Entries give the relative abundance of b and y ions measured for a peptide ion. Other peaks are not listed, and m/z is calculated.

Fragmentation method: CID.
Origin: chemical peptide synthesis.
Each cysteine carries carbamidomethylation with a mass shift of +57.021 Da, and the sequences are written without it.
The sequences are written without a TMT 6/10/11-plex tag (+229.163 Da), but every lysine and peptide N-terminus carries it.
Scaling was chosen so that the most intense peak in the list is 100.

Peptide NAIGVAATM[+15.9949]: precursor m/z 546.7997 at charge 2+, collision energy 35
166.053 25 y1+
267.101 60 y2+
338.138 29 y3+
344.213 8 b1+
409.175 70 y4+
415.250 9 b2+
508.244 5 y5+
528.334 85 b3+
565.265 24 y6+
585.356 8 b4+
678.349 8 y7+
684.424 100 b5+
749.386 7 y8+
755.461 46 b6+
826.498 84 b7+
927.546 78 b8+

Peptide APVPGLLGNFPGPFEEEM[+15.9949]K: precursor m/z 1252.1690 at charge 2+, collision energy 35
376.276 3 y1+
398.260 3 b2+
497.328 43 b3+
523.311 4 y2+
651.403 9 b5+
652.354 7 y3+
654.821 3 y9++
764.487 26 b6+
781.396 5 y4+
870.429 2 y13++
877.571 31 b7+
910.439 4 y5+
926.971 1 y14++
934.592 8 b8+
1004.008 79 y16++
1048.635 30 b9+
1057.507 2 y6+
1102.069 44 y18++
1154.560 12 y7+
1195.704 71 b10+
1211.582 41 y8+
1292.756 2 b11+
1308.634 100 y9+
1349.778 6 b12+
1455.703 22 y10+
1569.746 9 y11+
1593.899 5 b14+
1626.767 35 y12+
1722.942 9 b15+
1739.851 8 y13+
1851.984 10 b16+
1852.935 5 y14+
1909.957 3 y15+
1981.027 7 b17+

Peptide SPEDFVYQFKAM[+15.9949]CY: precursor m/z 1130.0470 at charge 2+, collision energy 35
317.202 2 b1+
342.112 2 y2+
489.147 2 y3+
543.298 11 b3+
560.184 3 y4+
658.325 100 b4+
801.388 1 y10++
805.393 20 b5+
850.458 35 b10++
885.977 33 b11++
904.461 30 b6+
917.442 11 y5+
959.495 17 b12++
971.949 10 y13++
1039.510 18 b13++
1064.511 12 y6+
1067.525 17 b7+
1192.569 10 y7+
1195.583 19 b8+
1342.652 10 b9+
1355.633 21 y8+
1454.701 9 y9+
1601.769 36 y10+
1699.910 4 b10+
1716.796 5 y11+
1770.947 2 b11+
1942.892 10 y13+

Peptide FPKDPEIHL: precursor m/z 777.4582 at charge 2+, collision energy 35
269.161 10 y2+
377.239 12 b1+
382.245 7 y3+
474.291 29 b2+
586.839 23 b6++
589.343 6 y8++
608.340 67 y5+
643.381 25 b7++
711.911 55 b8++
723.367 2 y6+
831.549 2 b3+
946.576 100 b4+
1172.672 8 b6+
1177.678 16 y8+
1285.756 12 b7+

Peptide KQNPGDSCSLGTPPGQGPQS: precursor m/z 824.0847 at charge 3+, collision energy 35
331.161 1 y3+
388.183 2 y4+
549.819 4 b6++
670.315 2 y7+
716.866 2 b9++
767.368 40 y8+
773.408 11 b10++
801.919 4 b11++
852.443 100 b12++
868.416 1 y9+
925.437 2 y10+
926.582 1 b4+
978.006 3 b15++
1042.036 21 b16++
1070.547 9 b17++

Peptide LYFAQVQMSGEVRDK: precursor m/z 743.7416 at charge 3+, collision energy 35
343.254 20 b1+
373.740 32 y4++
376.276 40 y1+
466.772 2 y6++
491.303 12 y2+
506.318 21 b2+
510.288 4 y7++
575.808 9 y8++
639.837 8 y9++
647.404 4 y3+
653.386 26 b3+
689.372 15 y10++
724.423 21 b4+
746.472 4 y4+
753.401 6 y11++
788.919 35 y12++
852.482 38 b5+
862.454 49 y13++
869.961 12 b13++
875.515 1 y5+
927.474 65 b14++
932.536 6 y6+
943.985 100 y14++
951.550 19 b6+
1019.568 11 y7+
1079.609 10 b7+
1150.609 6 y8+
1210.649 4 b8+
1278.667 5 y9+
1297.681 1 b9+
1377.736 4 y10+
1483.745 8 b11+
1505.794 1 y11+
1576.831 1 y12+

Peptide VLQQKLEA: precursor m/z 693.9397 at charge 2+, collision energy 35
329.239 17 b1+
442.323 11 b2+
528.352 27 b5++
570.381 20 b3+
584.895 39 b6++
649.416 100 b7++
689.440 1 y4+
698.440 3 b4+
817.498 9 y5+
945.557 12 y6+
1058.641 27 y7+